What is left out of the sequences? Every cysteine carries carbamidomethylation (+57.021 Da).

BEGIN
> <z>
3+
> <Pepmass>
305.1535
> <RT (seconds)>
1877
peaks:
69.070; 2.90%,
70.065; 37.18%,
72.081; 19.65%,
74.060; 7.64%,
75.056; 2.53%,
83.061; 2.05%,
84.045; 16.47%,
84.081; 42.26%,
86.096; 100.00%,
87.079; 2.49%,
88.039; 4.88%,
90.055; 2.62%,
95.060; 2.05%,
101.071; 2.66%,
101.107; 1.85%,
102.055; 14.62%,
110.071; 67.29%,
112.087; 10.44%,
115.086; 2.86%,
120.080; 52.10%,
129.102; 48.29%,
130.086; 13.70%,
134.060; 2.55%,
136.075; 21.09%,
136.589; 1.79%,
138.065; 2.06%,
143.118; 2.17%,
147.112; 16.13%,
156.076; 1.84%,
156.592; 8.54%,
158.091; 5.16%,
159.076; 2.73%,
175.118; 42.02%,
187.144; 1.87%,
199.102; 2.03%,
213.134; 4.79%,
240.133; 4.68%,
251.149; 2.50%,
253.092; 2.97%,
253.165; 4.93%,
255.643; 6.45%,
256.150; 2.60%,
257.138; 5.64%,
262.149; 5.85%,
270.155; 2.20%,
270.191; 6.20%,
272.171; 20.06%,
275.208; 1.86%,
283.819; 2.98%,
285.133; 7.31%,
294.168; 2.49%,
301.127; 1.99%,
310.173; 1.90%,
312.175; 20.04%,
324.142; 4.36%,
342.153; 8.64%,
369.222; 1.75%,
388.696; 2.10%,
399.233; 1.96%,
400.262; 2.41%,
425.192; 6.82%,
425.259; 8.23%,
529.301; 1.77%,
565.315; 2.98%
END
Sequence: HFGM[Oxidation]LHR - 99%
PTMs: oxidation on M4
Formula: C40H60N14O9S
Precursor mass error: -0.2 ppm
Bond coverage: 6 of 6
From protein: Hsp90 co-chaperone Cdc37 (Cdc37, Q61081)
Location: 162-168
Protein's organism: Mus musculus
Residues whose order the peaks leave open: none
Assigned peaks:
immonium L/I	86.096
immonium H	110.071
immonium R-17	112.087
immonium F	120.080
y2(2+)	156.592
y1-17	158.091
y1	175.118
y3(2+)	213.134
internal LH	251.149
a2	257.138
prec-64(3+)	283.819
b2	285.133
y2	312.175
b3-18	324.142
b3	342.153
y6(2+)	388.696
b4-64	425.192
y3	425.259
y5-64	565.315

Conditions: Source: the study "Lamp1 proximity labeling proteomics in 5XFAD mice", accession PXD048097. The sample was obtained from Mus musculus. Proximity labeling proteomics was used to identify the proteome of plaque-associated axonal spheroids in Alzheimer's disease model mice. Brain sections from 5XFAD mice were labeled using Lamp1 as the bait and compared with a control labeling reaction. The enzyme used for digestion was trypsin. The measurements used Q Exactive as the mass spectrometer and HCD for fragmentation.